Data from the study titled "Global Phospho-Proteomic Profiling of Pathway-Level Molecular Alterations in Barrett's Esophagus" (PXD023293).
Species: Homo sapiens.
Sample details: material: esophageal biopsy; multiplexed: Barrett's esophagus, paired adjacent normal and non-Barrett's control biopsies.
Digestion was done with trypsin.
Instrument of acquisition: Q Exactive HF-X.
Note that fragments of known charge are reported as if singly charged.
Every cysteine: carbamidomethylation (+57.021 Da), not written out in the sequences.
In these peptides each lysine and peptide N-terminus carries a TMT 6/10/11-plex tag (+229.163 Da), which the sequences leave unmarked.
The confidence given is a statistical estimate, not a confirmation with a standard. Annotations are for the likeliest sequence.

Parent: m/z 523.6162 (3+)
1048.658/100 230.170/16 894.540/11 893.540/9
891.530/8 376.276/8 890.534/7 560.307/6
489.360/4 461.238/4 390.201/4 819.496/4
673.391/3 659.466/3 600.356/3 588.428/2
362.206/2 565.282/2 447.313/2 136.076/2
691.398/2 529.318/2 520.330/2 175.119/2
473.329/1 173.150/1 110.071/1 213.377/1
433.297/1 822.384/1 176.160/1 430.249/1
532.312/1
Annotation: 376.276 y1, 433.297 y2, 520.330 y3, 565.282 b3, 822.384 b5, 136.076 immonium Y, 230.170 cleaved tag
Best candidate: DGYQENISGK, 90%
Molecular formula: C62[13C]8H111N15[15N]2O23
Calculated monoisotopic mass: 1567.8248 Da
Explained intensity: 14%
Bond coverage: 5 of 9
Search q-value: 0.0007
From protein: Sciellin (SCEL, O95171)
Protein positions: 593-602
Organism: Homo sapiens
Order not shown by the fragments: D1-Y3, Q4-E5, N6-I7